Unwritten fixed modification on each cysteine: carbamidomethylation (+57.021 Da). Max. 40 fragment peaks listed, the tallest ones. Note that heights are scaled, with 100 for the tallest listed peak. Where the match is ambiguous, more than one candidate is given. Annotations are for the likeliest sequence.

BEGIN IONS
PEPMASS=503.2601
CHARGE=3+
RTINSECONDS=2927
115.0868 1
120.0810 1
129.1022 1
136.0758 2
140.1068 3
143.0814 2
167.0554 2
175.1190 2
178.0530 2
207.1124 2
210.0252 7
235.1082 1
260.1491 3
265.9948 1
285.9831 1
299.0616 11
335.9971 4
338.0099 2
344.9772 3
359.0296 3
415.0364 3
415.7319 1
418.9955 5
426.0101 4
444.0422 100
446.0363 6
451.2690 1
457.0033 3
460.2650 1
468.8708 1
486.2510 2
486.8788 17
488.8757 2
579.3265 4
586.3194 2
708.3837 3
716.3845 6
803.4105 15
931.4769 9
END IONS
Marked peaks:
115.0868: a2
136.0758: immonium Y
143.0814: b2
175.1190: y1
451.2690: y3
579.3265: y4
716.3845: y5
803.4105: y6
931.4769: y7
Hits:
1) AAAYSLQSHQYIR: very high
Mods: none | Precursor error: +0.4 ppm | Share of listed intensity explained: 18% | Bond coverage: 7 of 12 | Protein: Band 7 domain-containing protein (CHLRE_02g095080v5, A0A2K3E1N9) | Position in protein: 206-218 | Stretches of unproven order: A3-L6, Y11-I12

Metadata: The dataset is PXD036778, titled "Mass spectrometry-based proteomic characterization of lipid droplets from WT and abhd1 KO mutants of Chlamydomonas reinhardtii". The sample was taken from Chlamydomonas reinhardtii. Lipid droplets were isolated from nitrogen-starved Chlamydomonas reinhardtii wild type and two abhd1 insertional knockout mutants. Label-free proteomics compares the LD protein composition between the mutants and wild type, with three replicates each. Experimental condition: material: isolated lipid droplets; treatment: nitrogen starvation; genotype: abhd1-2 knockout. Proteins were cut into peptides with trypsin. Recorded on Q Exactive HF.